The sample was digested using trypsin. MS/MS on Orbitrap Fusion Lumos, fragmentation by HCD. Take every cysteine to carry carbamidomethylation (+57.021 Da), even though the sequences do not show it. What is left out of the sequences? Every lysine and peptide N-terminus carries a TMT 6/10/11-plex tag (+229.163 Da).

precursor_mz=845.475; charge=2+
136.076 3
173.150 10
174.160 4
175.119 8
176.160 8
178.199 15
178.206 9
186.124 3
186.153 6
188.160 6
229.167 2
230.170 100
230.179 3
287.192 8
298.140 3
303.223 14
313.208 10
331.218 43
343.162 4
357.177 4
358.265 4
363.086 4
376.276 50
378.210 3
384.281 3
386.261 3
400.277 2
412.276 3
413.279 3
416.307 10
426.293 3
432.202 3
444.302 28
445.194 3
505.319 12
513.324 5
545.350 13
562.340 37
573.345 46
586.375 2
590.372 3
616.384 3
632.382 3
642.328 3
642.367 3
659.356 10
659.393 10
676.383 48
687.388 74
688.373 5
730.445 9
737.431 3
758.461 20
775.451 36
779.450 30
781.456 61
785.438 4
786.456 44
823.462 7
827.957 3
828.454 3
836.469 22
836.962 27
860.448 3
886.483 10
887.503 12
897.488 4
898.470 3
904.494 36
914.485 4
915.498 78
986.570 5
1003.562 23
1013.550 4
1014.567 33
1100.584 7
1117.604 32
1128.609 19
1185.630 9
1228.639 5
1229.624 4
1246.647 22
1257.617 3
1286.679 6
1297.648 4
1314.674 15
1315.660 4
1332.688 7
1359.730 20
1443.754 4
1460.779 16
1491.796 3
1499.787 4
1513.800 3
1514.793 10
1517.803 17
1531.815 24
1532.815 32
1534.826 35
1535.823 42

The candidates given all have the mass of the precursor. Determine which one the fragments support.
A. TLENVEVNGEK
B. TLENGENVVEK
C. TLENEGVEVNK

The answer is A.

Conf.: firm, 99%
Ions assigned: 230.170 -> intact tag, 303.223 -> a1, 331.218 -> b1, 343.162 -> ENV internal, 357.177 -> LEN internal, 358.265 -> y1-H2O, 376.276 -> y1, 416.307 -> a2, 426.293 -> b2-H2O, 444.302 -> b2, 505.319 -> y2, 545.350 -> a3, 562.340 -> y3, 573.345 -> b3, 659.356 -> y4-NH3, 659.393 -> a4, 676.383 -> y4, 687.388 -> b4, 758.461 -> a5, 775.451 -> y5, 786.456 -> b5, 836.469 -> precursor-H2O 2+, 836.962 -> precursor-NH3 2+, 886.483 -> y6-H2O, 887.503 -> a6, 897.488 -> b6-H2O, 898.470 -> b6-NH3, 904.494 -> y6, 915.498 -> b6, 986.570 -> a7, 1003.562 -> y7, 1014.567 -> b7, 1100.584 -> y8-NH3, 1117.604 -> y8, 1128.609 -> b8, 1185.630 -> b9, 1228.639 -> y9-H2O, 1229.624 -> y9-NH3, 1246.647 -> y9, 1286.679 -> a10, 1297.648 -> b10-NH3, 1314.674 -> b10, 1359.730 -> y10